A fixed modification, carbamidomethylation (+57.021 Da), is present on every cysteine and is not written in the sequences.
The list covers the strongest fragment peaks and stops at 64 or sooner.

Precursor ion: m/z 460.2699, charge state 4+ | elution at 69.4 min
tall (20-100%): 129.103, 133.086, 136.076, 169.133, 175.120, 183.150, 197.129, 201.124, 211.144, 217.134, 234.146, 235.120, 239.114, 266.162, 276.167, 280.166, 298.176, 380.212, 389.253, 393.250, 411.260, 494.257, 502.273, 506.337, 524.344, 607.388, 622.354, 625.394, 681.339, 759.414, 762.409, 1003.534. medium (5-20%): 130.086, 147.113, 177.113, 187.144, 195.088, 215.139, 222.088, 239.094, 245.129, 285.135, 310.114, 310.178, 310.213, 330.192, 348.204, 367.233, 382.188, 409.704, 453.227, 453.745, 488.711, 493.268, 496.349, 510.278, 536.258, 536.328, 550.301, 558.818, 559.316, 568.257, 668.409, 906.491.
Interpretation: IPVTITPLPFHKPSYK 99%
Modifications: none
Elemental formula: C90H140N20O21
Calculated mass: 1837.0502 Da
Share of listed intensity explained: 68%
Backbone bonds with an ion: 13 of 15
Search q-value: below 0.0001
Taxon: Paracoccus denitrificans
Measured neutral mass: 1837.050 Da
Order not shown by the fragments: I1-P2, P13-S14
Fragment assignments:
y(1)-H2O: 129.10
y(1)-NH3: 130.09
imm(Y): 136.08
y(1): 147.11
PV-CO internal: 169.13
a(2): 183.15
TI-CO internal: 187.14
PV internal: 197.13
VT internal: 201.12
b(2): 211.14
TI internal: 215.14
PF-CO internal: 217.13
PF internal: 245.13
HK internal: 266.16
PVT-H2O internal: 280.17
FH internal: 285.14
PVT internal: 298.18
y(2): 310.18
b(3): 310.21
y(6)++: 380.21
PFH internal: 382.19
b(4)-H2O: 393.25
b(4): 411.26
y(7)++: 453.75
y(8)-H2O++: 493.27
y(4): 494.26
a(5): 496.35
y(8)++: 502.27
b(5)-H2O: 506.34
b(5): 524.34
y(9)-NH3++: 550.30
y(9)++: 558.82
y(9)++ 13C: 559.32
b(6)-H2O: 607.39
y(5): 622.35
b(6): 625.39
y(6): 759.41
y(7): 906.49
y(8): 1003.53

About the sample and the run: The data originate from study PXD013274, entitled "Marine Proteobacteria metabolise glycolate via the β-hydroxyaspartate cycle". The sample was sourced from Paracoccus denitrificans PD1222. The study asks how marine Proteobacteria assimilate glyoxylate derived from glycolate, and proposes the β-hydroxyaspartate cycle. The proteome of Paracoccus denitrificans grown on glycolate was compared with growth on succinate, with four replicate cultures per carbon source. For digestion, trypsin was used. Instrument for these spectra: Q Exactive.